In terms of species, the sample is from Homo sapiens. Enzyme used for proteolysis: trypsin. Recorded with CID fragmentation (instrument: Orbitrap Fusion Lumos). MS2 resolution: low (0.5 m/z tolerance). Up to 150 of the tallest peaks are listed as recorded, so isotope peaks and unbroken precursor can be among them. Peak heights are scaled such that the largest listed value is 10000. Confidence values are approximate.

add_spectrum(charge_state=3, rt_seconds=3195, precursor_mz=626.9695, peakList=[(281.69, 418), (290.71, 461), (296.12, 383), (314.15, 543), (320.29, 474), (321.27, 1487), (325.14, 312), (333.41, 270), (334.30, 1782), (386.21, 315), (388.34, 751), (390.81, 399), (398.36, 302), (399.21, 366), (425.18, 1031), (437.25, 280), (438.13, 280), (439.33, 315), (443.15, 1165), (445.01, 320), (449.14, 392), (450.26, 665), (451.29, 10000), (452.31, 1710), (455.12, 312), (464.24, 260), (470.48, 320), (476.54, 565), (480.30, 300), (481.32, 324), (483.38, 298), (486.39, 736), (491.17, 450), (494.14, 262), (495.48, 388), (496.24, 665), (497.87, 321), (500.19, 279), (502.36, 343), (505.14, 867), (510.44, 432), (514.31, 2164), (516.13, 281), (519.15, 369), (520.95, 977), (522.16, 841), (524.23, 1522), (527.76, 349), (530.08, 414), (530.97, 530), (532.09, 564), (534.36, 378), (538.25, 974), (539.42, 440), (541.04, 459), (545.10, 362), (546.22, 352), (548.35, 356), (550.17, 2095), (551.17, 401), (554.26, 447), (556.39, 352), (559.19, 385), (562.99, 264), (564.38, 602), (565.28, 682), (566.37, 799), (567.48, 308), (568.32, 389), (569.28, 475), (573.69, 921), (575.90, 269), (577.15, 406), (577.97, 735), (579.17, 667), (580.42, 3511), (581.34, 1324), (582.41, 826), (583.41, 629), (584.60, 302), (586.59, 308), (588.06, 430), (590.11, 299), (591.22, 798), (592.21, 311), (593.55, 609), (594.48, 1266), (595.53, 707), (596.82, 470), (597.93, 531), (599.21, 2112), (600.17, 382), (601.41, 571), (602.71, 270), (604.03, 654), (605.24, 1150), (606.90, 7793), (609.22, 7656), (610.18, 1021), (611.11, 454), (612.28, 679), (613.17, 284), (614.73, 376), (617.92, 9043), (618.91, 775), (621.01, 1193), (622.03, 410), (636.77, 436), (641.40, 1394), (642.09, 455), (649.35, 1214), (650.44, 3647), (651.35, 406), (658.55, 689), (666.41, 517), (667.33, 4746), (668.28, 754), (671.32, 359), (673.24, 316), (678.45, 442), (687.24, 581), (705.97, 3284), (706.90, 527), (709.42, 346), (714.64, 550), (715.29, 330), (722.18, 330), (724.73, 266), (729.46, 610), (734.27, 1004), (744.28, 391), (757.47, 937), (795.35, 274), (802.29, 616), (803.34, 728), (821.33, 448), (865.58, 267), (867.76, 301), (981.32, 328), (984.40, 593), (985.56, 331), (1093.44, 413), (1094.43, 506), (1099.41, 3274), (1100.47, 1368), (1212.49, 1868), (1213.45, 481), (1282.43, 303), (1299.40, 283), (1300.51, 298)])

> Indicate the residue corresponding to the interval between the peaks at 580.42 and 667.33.
Observed 86.91, residue mass 87.03, matched to serine (S).

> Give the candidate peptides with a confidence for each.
{"TPEEGGYSYDISEK(tmtpro)": "99%"}

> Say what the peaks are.
334.30  y3²⁺
451.29  y1
452.31  y1 13C
514.31  b5
550.17  b10²⁺
573.69  y7²⁺
580.42  y2
581.34  y2 13C
606.90  b11²⁺
621.01  precursor-H2O³⁺
641.40  b12-H2O²⁺
649.35  y3-H2O
650.44  b12²⁺
667.33  y3
668.28  y3 13C
705.97  b13-H2O²⁺
734.27  b7
821.33  b8
984.40  b9
985.56  b9 13C
1099.41  b10
1100.47  b10 13C
1212.49  b11
1213.45  b11 13C

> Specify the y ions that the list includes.
y1, y2, y3 and y7.